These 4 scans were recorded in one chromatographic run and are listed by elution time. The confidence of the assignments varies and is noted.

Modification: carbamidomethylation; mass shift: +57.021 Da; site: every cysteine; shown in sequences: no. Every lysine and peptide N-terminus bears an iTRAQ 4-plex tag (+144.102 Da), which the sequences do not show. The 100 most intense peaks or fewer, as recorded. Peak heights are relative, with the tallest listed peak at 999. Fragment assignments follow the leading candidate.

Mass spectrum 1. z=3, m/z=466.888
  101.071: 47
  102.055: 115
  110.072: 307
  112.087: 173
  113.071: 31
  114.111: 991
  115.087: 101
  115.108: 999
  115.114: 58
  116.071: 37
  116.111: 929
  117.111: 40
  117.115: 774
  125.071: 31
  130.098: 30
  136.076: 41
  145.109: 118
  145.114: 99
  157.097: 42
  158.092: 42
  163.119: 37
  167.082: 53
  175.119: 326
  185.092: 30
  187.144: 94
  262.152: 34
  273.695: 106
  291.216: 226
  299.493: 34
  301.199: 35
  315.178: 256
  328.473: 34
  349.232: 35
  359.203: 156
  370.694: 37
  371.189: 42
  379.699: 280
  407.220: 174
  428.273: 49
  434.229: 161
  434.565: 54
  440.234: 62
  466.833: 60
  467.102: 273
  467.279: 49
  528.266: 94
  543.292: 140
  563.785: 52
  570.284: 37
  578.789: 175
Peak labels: [(175.119, "y1 +R"), (262.152, "y2 +S"), (359.203, "y3 +P"), (315.178, "y5^2 +NR"), (379.699, "y6^2 +E"), (158.092, "y1-17"), (370.694, "y6-18^2"), (371.189, "y6-17^2"), (528.266, "y9-98^2"), (543.292, "b4-98"), (563.785, "b9-98^2"), (434.229, "prec-98^3"), (157.097, "int PS-28"), (167.082, "int PS-18"), (185.092, "int PS"), (102.055, "imm E"), (112.087, "imm R-17"), (145.109, "cleaved tag"), (114.111, "reporter ion"), (115.108, "reporter ion"), (115.114, "reporter ion"), (116.111, "reporter ion"), (117.111, "reporter ion"), (117.115, "reporter ion"), (434.565, "prec-98^3 iso1")]
Proposed sequence: TLS[Phospho]DENRPSR
Assignment confidence: 80%
Alternatives: T[Phospho]LSDENRPSR [20%]
The doubt is over which residue is modified.
Neutral mass: 1397.642 Da

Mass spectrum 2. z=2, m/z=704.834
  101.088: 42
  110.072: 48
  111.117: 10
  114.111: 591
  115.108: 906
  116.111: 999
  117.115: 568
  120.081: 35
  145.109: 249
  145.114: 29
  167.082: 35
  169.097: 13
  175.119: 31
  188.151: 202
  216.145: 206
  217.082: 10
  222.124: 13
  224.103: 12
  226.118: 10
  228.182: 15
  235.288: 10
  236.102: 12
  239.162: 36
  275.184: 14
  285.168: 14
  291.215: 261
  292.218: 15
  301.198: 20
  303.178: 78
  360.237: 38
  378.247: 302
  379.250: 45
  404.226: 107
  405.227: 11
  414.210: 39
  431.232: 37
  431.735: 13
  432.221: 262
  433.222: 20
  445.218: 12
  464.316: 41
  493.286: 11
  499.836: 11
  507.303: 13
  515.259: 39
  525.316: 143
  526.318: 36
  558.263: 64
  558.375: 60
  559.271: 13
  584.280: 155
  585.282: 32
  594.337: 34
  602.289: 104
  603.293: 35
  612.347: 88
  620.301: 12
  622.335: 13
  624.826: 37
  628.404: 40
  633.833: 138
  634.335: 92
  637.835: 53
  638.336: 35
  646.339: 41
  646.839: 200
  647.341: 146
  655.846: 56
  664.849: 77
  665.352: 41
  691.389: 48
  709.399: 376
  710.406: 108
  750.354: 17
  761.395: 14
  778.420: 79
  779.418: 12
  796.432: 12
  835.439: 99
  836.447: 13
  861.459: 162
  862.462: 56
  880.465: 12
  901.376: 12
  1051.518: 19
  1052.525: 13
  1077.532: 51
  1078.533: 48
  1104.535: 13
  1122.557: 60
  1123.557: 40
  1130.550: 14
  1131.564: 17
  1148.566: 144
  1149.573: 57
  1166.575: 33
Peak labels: [(291.215, "y1 +K"), (378.247, "y2 +S"), (525.316, "y3 +F"), (612.347, "y4 +S"), (709.399, "y5 +P"), (216.145, "b1 +A"), (303.178, "b2 +S"), (432.221, "b3 +E"), (360.237, "y2-18"), (507.303, "y3-18"), (594.337, "y4-18"), (691.389, "y5-18"), (778.420, "y6-98"), (285.168, "b2-18"), (414.210, "b3-18"), (515.259, "b4-18"), (602.289, "b5-98"), (188.151, "a1"), (275.184, "a2"), (404.226, "a3"), (655.846, "prec-98^2"), (217.082, "int SE"), (120.081, "imm F"), (145.109, "cleaved tag"), (114.111, "reporter ion"), (115.108, "reporter ion"), (116.111, "reporter ion"), (117.115, "reporter ion"), (292.218, "y1 iso1"), (379.250, "y2 iso1"), (405.227, "a3 iso1"), (433.222, "b3 iso1"), (526.318, "y3 iso1"), (603.293, "b5-98 iso1"), (710.406, "y5 iso1"), (779.418, "y6-98 iso1")]
Proposed sequence: ASETS[Phospho]PSFSK
Assignment confidence: 50%
Alternatives: ASET[Phospho]SPSFSK [45%]
The doubt is over which residue is modified.
Neutral mass: 1407.653 Da

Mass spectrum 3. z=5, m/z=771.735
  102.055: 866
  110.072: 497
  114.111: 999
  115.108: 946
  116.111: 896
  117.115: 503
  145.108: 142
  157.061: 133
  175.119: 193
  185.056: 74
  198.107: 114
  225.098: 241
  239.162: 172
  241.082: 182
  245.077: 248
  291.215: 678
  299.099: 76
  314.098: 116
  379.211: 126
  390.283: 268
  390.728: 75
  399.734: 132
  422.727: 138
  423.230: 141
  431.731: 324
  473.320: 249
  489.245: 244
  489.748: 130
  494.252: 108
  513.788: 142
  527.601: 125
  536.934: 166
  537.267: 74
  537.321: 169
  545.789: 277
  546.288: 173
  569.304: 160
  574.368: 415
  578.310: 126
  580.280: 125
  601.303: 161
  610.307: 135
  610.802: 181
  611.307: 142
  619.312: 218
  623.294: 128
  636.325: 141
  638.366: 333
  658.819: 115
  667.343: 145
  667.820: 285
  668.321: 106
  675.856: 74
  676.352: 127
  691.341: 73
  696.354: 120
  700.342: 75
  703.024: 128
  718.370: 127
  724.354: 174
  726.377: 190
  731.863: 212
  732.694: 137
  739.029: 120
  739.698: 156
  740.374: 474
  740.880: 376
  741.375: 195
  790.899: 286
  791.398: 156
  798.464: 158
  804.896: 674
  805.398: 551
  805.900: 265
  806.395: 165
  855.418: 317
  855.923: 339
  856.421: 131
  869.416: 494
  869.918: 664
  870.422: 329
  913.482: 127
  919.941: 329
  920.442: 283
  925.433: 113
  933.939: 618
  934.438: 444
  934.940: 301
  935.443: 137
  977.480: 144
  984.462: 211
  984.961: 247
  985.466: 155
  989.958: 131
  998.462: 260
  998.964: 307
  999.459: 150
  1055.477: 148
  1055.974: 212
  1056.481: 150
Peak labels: [(291.215, "y1 +K"), (390.283, "y2 +V"), (537.321, "y3 +M[Oxidation]"), (638.366, "y4 +T"), (431.731, "y6^2 +SH"), (977.480, "y7 +D"), (489.245, "y7^2"), (545.789, "y8^2 +L"), (610.307, "y9^2 +E"), (667.820, "y10^2 +D"), (696.354, "b4"), (619.312, "b8^2"), (675.856, "b9^2 +L"), (740.374, "b10^2 +E"), (804.896, "b11^2 +E"), (536.934, "b11^3"), (869.416, "b12^2 +E"), (933.939, "b13^2 +E"), (998.462, "b14^2 +E"), (1055.477, "b15^2 +N"), (473.320, "y3-64"), (574.368, "y4-64"), (379.211, "y5-18^2"), (798.464, "y6-64"), (399.734, "y6-64^2"), (422.727, "y6-18^2"), (913.482, "y7-64"), (513.788, "y8-64^2"), (578.310, "y9-64^2"), (601.303, "y9-18^2"), (658.819, "y10-18^2"), (610.802, "b8-17^2"), (667.343, "b9-17^2"), (731.863, "b10-17^2"), (925.433, "b13-17^2"), (225.098, "int SH"), (245.077, "int DE"), (102.055, "imm E"), (110.072, "imm H"), (145.108, "cleaved tag"), (114.111, "reporter ion"), (115.108, "reporter ion"), (116.111, "reporter ion"), (117.115, "reporter ion"), (423.230, "y6-18^2 iso1"), (489.748, "y7^2 iso1"), (537.267, "b11^3 iso1"), (546.288, "y8^2 iso1"), (611.307, "b8-17^2 iso1"), (668.321, "y10^2 iso1"), (740.880, "b10^2 iso1"), (741.375, "b10^2 iso2"), (805.398, "b11^2 iso1"), (805.900, "b11^2 iso2"), (806.395, "b11^2 iso3"), (869.918, "b12^2 iso1"), (870.422, "b12^2 iso2"), (934.438, "b13^2 iso1"), (934.940, "b13^2 iso2"), (935.443, "b13^2 iso3"), (998.964, "b14^2 iso1"), (999.459, "b14^2 iso2"), (1055.974, "b15^2 iso1"), (1056.481, "b15^2 iso2")]
Proposed sequence: RHEEQQRELEEEEENS[Phospho]DEDELDSHTM[Oxidation]VK
Assignment confidence: 95%
Alternatives: -
Modifications: phosphorylation on S16 and oxidation on M26; Share of listed intensity explained: 77%; Bond coverage: 18 of 27; Neutral mass: 3853.639 Da

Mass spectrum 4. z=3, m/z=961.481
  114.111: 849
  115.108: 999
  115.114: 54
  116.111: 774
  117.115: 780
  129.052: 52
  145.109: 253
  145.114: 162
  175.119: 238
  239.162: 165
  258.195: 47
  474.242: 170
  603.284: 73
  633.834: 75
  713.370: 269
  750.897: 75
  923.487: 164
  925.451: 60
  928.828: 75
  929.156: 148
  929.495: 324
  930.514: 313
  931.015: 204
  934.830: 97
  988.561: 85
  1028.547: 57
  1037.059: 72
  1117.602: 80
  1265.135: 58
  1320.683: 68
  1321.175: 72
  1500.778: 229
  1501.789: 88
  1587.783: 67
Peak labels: [(175.119, "y1 +R"), (474.242, "y4 +QGN"), (603.284, "y5 +E"), (988.561, "y7 +LK"), (1117.602, "y8 +E"), (1500.778, "y12"), (750.897, "y12^2"), (930.514, "y14^2 +KS"), (258.195, "b1 +L"), (713.370, "b8-98"), (925.451, "b10-98"), (928.828, "prec-98^3"), (145.109, "cleaved tag"), (114.111, "reporter ion"), (115.108, "reporter ion"), (115.114, "reporter ion"), (116.111, "reporter ion"), (117.115, "reporter ion"), (929.156, "prec-98^3 iso1"), (929.495, "prec-98^3 iso2"), (931.015, "y14^2 iso1"), (1501.789, "y12 iso1")]
Proposed sequence: LGTGGGGS[Phospho]PDKSPSAQELKEQGNR
Assignment confidence: 75%
Alternatives: LGT[Phospho]GGGGSPDKSPSAQELKEQGNR [15%]
The doubt is over which residue is modified.
Neutral mass: 2881.421 Da

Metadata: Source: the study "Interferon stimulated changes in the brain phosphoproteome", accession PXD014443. The sample was prepared from Mus musculus. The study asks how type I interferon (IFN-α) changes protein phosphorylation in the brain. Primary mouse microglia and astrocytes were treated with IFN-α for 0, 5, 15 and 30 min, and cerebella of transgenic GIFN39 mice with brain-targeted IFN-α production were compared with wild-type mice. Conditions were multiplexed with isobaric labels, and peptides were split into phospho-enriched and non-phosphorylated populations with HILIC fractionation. Recorded for this sample: material: primary astrocytes; extract: singly phosphorylated peptides; fraction: 2. Digest: trypsin. The peptides were measured on Q Exactive.